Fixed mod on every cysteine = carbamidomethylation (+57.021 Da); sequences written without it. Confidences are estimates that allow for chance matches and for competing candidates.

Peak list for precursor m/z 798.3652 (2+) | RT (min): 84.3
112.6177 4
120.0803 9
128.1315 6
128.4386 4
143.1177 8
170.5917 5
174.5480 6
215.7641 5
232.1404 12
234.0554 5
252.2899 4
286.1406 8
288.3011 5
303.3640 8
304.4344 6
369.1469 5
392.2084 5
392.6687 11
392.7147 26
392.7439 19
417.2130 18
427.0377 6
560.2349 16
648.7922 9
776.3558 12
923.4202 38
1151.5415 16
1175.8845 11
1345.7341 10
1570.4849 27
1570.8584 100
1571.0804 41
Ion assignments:
923.42 → y8
1151.54 → y10
560.23 → b5
776.36 → y7
232.14 → y2
120.08 → imm. F
286.14 → int GID
Leading candidate: [Gln->pyro-Glu]-QYGIDLFNVESDGR
Est. probability: 90%
Close rivals: n/a
Modifications: cyclisation to pyroglutamate on the N-terminus; Calculated monoisotopic mass: 1594.7264 Da; Error: -6.6 ppm; Intensity explained: 24%; Measured neutral mass: 1594.716 Da; Order taken from the database: Q1-I4, N8-D12, G13-R14

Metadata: The sample comes from Schistosoma mansoni. Sample conditions: material: esophageal fragment of adult worm; time: adult, 45 days after mouse infection. Protein digestion was performed with trypsin. Instrument: Q Exactive HF.